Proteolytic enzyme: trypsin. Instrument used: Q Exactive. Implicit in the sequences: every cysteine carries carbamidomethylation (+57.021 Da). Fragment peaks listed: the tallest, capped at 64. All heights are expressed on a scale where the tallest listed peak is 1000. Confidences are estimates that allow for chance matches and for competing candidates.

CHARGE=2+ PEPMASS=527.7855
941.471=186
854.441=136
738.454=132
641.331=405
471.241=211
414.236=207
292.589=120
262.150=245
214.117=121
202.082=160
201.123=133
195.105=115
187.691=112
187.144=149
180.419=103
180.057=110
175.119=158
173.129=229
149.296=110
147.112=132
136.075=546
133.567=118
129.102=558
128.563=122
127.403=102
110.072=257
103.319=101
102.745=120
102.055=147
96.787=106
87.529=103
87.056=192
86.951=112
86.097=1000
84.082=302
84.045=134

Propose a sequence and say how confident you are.
ISNVIHESR
Assignment confidence: 0.99

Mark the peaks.
imm. E-H2O = 84.045, imm. L/I = 86.097, imm. N = 87.056, imm. E = 102.055, imm. H = 110.072, a2 = 173.129, y1 = 175.119, b2 = 201.123, internal SN = 202.082, internal NV = 214.117, y2 = 262.150, b4 = 414.236, y8^2 = 471.241, y5 = 641.331, y7 = 854.441, y8 = 941.471

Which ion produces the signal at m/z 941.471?
It is y8 at m/z 941.471: the last 8 residues (SNVIHESR), charge 1+.

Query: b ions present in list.
b2 and b4.